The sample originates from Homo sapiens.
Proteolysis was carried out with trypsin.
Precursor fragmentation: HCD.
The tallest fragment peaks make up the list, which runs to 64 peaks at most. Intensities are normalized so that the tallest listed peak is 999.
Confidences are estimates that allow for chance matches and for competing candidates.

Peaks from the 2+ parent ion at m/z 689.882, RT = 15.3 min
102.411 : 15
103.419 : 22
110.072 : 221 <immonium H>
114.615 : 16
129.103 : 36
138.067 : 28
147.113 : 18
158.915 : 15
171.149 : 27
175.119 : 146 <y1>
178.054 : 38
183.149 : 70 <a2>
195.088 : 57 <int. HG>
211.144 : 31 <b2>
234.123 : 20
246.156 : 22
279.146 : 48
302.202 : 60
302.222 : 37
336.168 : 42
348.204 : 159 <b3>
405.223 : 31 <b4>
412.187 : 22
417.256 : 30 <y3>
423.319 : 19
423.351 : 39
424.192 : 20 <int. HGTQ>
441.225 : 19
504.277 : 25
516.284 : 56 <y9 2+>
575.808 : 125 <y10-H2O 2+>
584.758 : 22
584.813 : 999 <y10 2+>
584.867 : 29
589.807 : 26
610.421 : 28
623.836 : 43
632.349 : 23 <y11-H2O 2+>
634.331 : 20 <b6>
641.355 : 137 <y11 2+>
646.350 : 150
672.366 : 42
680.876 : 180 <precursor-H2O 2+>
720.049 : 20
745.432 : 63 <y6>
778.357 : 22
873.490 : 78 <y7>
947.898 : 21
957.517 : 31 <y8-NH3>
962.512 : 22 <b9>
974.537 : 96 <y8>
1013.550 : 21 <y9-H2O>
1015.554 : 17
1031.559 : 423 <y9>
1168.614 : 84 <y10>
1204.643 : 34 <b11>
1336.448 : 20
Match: PLHGTQNTINKR [0.99]
Mods: none
Formula: C58H99N21O18
Share of listed intensity explained: 76%
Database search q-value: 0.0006
From protein: Avidin (AVD, P02701)
Location: 72-83
Organism: Gallus gallus
Residues whose order the peaks leave open: N7-I9, N10-K11